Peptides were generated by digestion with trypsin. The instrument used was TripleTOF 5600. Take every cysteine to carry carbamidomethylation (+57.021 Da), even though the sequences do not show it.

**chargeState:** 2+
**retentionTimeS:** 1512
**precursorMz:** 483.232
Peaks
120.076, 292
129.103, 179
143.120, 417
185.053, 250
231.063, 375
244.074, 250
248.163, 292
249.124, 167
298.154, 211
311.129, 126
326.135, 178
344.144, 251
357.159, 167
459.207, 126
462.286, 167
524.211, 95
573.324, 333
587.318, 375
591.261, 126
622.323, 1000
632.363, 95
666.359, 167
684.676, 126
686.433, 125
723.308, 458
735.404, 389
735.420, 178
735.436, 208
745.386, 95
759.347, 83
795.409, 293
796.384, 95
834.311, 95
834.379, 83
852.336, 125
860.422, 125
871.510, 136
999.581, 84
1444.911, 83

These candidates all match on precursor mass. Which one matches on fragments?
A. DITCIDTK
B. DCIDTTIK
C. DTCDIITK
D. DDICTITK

The answer is DDICTITK, option D. Matched b and y ions stand at 1 for A, 1 for B, 1 for C and 6 for D.

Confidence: 95%
Matched peaks:
mz,ion
129.103,y1-H2O
231.063,b2
248.163,y2
326.135,b3-H2O
344.144,b3
462.286,y4
622.323,y5
735.404,y6